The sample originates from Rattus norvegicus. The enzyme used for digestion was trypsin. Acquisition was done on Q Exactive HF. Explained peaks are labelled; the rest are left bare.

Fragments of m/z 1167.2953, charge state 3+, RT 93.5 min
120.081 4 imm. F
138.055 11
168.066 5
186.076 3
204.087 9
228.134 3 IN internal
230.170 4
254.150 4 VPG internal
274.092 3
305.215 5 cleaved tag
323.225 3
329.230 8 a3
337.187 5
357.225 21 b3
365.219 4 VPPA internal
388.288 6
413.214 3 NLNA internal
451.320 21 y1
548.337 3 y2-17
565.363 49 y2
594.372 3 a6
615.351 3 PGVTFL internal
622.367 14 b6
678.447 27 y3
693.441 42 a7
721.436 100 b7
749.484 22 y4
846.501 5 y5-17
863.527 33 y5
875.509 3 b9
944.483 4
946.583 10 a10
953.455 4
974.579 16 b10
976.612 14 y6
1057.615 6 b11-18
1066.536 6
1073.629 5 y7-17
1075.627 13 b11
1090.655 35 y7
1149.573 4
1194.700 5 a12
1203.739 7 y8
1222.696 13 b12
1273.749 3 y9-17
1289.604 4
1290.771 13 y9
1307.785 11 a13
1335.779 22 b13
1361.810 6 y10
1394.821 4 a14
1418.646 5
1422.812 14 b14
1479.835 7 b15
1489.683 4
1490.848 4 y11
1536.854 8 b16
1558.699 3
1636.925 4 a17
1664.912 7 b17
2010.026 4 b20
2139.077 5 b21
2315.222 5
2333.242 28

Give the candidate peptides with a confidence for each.
RTVPPAVPGVTFLSGGQSEEEASINLNAINK(+304.21)
Chance of being right: 99%
Alternatives: none in contention

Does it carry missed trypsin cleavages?
The missed-cleavage count is 1, with no cut after R1.

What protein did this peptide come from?
Fructose-bisphosphate aldolase A (Aldoa, P05065), residues 259 to 289 (not unique: other genes encoding it, 1).

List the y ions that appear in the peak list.
y1, y2, y3, y4, y5, y6, y7, y8, y9, y10 and y11.